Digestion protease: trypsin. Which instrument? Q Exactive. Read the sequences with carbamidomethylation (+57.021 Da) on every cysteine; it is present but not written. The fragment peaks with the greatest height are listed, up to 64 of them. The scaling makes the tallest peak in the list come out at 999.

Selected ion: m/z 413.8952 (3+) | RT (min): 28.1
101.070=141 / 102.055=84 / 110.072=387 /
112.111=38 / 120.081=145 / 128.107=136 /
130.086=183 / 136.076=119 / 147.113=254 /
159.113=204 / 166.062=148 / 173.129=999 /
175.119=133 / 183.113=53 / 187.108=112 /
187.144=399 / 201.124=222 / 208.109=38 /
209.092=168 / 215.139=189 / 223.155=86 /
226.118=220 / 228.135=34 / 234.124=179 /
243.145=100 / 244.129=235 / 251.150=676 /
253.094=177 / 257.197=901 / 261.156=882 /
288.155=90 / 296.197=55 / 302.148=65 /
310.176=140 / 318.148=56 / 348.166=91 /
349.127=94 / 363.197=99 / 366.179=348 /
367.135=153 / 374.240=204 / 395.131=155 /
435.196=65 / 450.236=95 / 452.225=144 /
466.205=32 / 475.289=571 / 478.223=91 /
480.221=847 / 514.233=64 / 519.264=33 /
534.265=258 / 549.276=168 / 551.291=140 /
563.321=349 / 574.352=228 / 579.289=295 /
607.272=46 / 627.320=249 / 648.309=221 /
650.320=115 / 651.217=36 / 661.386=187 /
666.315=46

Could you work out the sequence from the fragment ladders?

Precursor: m/z 413.8952; charge: 3+; neutral mass: 1238.664 Da.

y series, read from the C-terminus, starting from water plus a proton (19.018):
y1 147.113: +128.095 = K
y2 261.156: +114.043 = N
y3 374.240: +113.084 = L/I
y4 475.289: +101.049 = T
y5 574.352: +99.063 = V
y6 661.386: +87.034 = S
What is left from the last y ion to MH+: 578.29 = unidentified residues

b ladder, starting at 1.007 for a proton, read from the N-terminus:
b2 251.150: +250.143 = maybe H + L/I; order not shown
b3 366.179: +115.029 = D
b4 480.221: +114.042 = N
b5 579.289: +99.068 = V
b6 666.315: +87.026 = S

Putting the steps together: <250.143>DNVSVTLNK. This is not a full sequence. Any L could be I.

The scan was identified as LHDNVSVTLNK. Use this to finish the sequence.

The gap of 250.143 is LH, calculated 250.143.
Calculated mass 1238.662 Da; observed 1238.664 Da.

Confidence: 99%
Peak annotations:
imm. H 110.072
y1-NH3 130.086
y1 147.113
internal VS-CO 159.113
internal VT-CO 173.129
internal VT-H2O 183.113
internal VS 187.108
internal TL-CO 187.144
internal VT 201.124
internal TL 215.139
a2 223.155
internal LN 228.135
y2-H2O 243.145
y2-NH3 244.129
b2 251.150
internal HD 253.094
y2 261.156
internal SVT 288.155
b3-H2O 348.166
b3 366.179
internal HDN 367.135
y3 374.240
a4 452.225
internal HDNV 466.205
y4 475.289
b4 480.221
a5 551.291
y5 574.352
b5 579.289
b6-H2O 648.309
y6 661.386
b6 666.315